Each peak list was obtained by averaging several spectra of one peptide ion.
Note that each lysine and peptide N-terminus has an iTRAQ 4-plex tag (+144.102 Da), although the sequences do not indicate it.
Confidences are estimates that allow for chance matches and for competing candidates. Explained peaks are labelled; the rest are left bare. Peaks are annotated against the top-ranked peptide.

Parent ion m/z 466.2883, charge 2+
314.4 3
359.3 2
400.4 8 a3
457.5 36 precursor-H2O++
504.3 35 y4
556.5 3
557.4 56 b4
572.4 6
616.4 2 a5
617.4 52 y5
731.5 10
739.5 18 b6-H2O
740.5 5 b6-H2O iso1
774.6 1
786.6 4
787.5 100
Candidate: GILESLR (0.95)
Mods: only the fixed ones | Chemical formula: C38[13C]3H74N11[15N]O12 | Calculated mass: 930.5620 Da | Backbone bonds with an ion: 3 of 6

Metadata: Sample organism: Arabidopsis thaliana. Precursors were fragmented using CID. Fragment tolerance: 0.5 m/z.